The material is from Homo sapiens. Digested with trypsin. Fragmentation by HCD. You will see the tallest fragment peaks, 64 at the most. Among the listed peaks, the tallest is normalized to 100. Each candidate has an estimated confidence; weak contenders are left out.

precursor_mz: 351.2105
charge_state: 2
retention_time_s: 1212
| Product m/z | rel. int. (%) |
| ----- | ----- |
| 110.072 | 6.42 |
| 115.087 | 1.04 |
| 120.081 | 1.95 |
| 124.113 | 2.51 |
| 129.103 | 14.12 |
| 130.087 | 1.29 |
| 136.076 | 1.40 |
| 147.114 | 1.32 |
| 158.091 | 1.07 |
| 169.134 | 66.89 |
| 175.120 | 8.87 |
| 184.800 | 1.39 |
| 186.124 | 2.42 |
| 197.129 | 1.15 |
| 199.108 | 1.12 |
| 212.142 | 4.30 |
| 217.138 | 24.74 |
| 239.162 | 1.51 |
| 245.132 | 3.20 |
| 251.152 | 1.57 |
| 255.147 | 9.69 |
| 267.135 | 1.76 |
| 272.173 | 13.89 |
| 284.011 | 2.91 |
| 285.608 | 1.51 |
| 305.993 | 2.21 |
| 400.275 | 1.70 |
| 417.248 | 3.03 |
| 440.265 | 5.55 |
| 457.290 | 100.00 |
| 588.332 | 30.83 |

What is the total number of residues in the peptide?
Length: 6 residues.

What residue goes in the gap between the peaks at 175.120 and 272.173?
The spacing of 97.053 matches proline (P), whose residue mass is 97.053.

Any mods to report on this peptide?
No, nothing to report.

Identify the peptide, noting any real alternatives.
LMGKPR, 95%

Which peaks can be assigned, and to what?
{"y1": 175.120, "y2": 272.173, "y4": 457.290, "y5": 588.332, "b2": 245.132, "y1-NH3": 158.091, "y2-NH3": 255.147, "y4-NH3": 440.265, "a2": 217.138, "GK internal": 186.124}

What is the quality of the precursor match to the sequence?
Against the calculated m/z of 351.2100, the error is +1.5 ppm.

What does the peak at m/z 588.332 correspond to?
At m/z 588.332: y5, corresponding to the last 5 residues (MGKPR), charge 1+.